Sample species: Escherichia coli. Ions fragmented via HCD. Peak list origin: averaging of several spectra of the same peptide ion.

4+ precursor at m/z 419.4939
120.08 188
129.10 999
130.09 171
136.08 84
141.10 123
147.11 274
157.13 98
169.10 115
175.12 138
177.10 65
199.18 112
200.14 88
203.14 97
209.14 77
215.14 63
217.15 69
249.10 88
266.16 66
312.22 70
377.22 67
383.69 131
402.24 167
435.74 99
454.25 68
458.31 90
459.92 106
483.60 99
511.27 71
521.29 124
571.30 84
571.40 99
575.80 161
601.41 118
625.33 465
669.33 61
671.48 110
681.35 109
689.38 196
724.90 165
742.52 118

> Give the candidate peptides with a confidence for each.
1. ILAKVESRNPSFSVK, near certain, 99%

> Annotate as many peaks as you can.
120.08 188 immonium F
129.10 999 y1-18
130.09 171 y1-17
136.08 84 unknown
141.10 123 unknown
147.11 274 y1
157.13 98 unknown
169.10 115 unknown
175.12 138 unknown
177.10 65 unknown
199.18 112 a2
200.14 88 unknown
203.14 97 unknown
209.14 77 unknown
215.14 63 unknown
217.15 69 unknown
249.10 88 unknown
266.16 66 unknown
312.22 70 unknown
377.22 67 unknown
383.69 131 unknown
402.24 167 unknown
435.74 99 unknown
454.25 68 unknown
458.31 90 unknown
459.92 106 y12^3+
483.60 99 y13^3+
511.27 71 y9^2+
521.29 124 y14^3+
571.30 84 unknown
571.40 99 unknown
575.80 161 y10^2+
601.41 118 unknown
625.33 465 y11^2+
669.33 61 unknown
671.48 110 unknown
681.35 109 unknown
689.38 196 y12^2+
724.90 165 y13^2+
742.52 118 unknown

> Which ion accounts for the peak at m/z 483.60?
The peak at m/z 483.60 is assigned to y13^3+, which represents the last 13 residues (AKVESRNPSFSVK), charge 3+.